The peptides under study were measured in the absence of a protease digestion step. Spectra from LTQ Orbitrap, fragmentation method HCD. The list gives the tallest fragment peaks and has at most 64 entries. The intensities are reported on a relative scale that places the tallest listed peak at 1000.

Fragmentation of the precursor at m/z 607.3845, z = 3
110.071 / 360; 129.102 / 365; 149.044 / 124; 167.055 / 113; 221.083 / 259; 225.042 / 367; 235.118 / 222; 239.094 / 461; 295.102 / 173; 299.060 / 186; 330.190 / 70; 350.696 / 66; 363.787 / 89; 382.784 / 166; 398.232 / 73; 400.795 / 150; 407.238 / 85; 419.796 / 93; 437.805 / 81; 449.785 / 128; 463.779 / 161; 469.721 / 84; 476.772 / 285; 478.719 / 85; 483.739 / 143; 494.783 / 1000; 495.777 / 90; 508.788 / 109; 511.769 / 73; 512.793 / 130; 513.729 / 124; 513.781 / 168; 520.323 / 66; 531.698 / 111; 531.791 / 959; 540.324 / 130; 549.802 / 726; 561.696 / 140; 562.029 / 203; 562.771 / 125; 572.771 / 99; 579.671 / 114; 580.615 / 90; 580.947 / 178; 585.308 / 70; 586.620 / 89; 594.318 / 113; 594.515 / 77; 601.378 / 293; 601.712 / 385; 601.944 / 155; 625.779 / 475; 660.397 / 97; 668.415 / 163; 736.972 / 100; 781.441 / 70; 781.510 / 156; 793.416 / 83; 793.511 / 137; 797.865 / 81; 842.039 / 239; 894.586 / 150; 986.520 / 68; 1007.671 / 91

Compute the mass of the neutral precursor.
The calculation (m/z − 1.00728) × 3 returns 1819.132 Da.

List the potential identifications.
1. HPLHSKIIIIKKGHAK (prob. 0.99)

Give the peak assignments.
y5: 540.324
y6: 668.415
y7: 781.510
y8: 894.586
y9: 1007.671
y13²⁺: 736.972
y14²⁺: 793.511
y15²⁺: 842.039
y15³⁺: 561.696
b2: 235.118
b6²⁺: 350.696
b7²⁺: 407.238
b8²⁺: 463.779
b9²⁺: 520.323
y1-H2O: 129.102
b3-H2O: 330.190
b7-H2O²⁺: 398.232
p-H2O³⁺: 601.378
p-NH3³⁺: 601.712
H immonium: 110.071
y15³⁺ M+1: 562.029